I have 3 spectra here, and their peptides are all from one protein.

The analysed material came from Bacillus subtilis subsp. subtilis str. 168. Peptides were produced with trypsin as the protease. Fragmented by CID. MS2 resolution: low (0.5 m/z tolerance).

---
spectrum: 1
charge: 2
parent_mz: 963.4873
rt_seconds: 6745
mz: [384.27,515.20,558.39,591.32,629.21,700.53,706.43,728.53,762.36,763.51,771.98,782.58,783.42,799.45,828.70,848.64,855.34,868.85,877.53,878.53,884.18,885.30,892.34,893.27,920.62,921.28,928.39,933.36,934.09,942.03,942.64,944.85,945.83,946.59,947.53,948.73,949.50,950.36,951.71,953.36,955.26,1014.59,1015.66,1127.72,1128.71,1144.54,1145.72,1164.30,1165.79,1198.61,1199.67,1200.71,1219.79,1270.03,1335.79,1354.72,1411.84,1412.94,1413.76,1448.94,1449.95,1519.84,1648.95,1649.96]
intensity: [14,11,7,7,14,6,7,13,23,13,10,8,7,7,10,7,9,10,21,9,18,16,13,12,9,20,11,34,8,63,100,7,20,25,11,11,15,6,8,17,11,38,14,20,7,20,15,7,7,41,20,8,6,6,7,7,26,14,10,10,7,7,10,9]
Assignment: (+43.01)-VQLMGGVALHDGNIAEMK
Probability correct: 90%
Interpreted peaks:
| m/z | ion |
|---|---|
| 384.27 | b3 |
| 515.20 | b4 |
| 591.32 | y5 |
| 629.21 | b6 |
| 700.53 | a7 |
| 706.43 | y14^2 |
| 728.53 | b7 |
| 762.36 | y7 |
| 763.51 | y7 13C |
| 771.98 | y15^2 |
| 782.58 | b8-NH3 |
| 799.45 | b8 |
| 828.70 | y16^2 |
| 877.53 | y8 |
| 878.53 | y8 13C |
| 1014.59 | y9 |
| 1015.66 | y9 13C |
| 1127.72 | y10 |
| 1128.71 | y10 13C |
| 1198.61 | y11 |
| 1199.67 | y11 13C |
| 1335.79 | b13 |
| 1354.72 | y13 |
| 1411.84 | y14 |
| 1412.94 | y14 13C |
| 1448.94 | b14 |
| 1449.95 | b14 13C |
| 1519.84 | b15 |
| 1648.95 | b16 |
| 1649.96 | b16 13C |

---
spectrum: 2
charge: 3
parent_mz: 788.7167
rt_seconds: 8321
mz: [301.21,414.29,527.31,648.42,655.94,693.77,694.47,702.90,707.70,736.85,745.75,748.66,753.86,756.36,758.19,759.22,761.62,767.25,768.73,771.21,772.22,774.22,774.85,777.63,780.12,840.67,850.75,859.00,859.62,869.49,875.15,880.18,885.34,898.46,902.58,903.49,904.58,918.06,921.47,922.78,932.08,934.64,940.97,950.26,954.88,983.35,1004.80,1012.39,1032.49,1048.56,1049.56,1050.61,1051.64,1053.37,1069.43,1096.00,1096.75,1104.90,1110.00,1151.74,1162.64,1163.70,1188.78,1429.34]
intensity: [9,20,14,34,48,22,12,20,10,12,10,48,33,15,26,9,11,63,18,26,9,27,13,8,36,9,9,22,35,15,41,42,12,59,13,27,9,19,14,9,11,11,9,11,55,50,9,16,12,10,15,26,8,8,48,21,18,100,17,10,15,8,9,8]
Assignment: (+43.01)-IANDIDAIRGDYENLSDDALK
Probability correct: 85%
Interpreted peaks:
| m/z | ion |
|---|---|
| 648.42 | y6 |
| 745.75 | b13^2 |
| 748.66 | y13^2 |
| 756.36 | b7 |
| 761.62 | y7 |
| 840.67 | y15^2 |
| 859.00 | b15^2 |
| 869.49 | b8 |
| 875.15 | y8 |
| 902.58 | b16^2 |
| 954.88 | y17^2 |
| 1012.39 | y18^2 |
| 1053.37 | b19^2 |
| 1069.43 | y19^2 |
| 1104.90 | y20^2 |
| 1110.00 | b20^2 |

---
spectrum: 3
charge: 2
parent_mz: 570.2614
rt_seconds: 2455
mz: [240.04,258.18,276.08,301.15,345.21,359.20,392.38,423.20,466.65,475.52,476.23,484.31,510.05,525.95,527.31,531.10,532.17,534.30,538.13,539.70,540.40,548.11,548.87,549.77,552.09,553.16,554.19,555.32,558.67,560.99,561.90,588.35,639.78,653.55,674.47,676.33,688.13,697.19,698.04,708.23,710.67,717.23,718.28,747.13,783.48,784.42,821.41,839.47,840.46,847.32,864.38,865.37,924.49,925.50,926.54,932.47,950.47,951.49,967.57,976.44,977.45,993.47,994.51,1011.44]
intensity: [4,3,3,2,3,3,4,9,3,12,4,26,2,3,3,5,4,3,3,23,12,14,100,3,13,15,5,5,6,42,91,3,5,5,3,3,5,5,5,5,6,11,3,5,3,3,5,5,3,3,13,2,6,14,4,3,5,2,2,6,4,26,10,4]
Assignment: (+43.01)-EQMREFEK
Probability correct: 90%
Interpreted peaks:
| m/z | ion |
|---|---|
| 258.18 | y2-H2O |
| 276.08 | y2 |
| 301.15 | b2 |
| 423.20 | y3 |
| 484.31 | y7^2 |
| 534.30 | y4-H2O |
| 552.09 | y4 |
| 560.99 | precursor-H2O^2 |
| 588.35 | b4 |
| 717.23 | b5 |
| 718.28 | b5 13C |
| 821.41 | y6-H2O |
| 839.47 | y6 |
| 840.46 | y6 13C |
| 847.32 | b6-NH3 |
| 864.38 | b6 |
| 865.37 | b6 13C |
| 950.47 | y7-NH3 |
| 951.49 | y7-NH3 13C |
| 976.44 | b7-NH3 |
| 977.45 | b7-NH3 13C |
| 993.47 | b7 |
| 994.51 | b7 13C |

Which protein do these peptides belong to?
Protein translocase subunit SecA (secA, P28366).

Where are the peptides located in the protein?
IANDIDAIRGDYENLSDDALK (22-42), VQLMGGVALHDGNIAEMK (84-101), EQMREFEK (706-713).

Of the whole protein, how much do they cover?
6% (47 of 841 residues).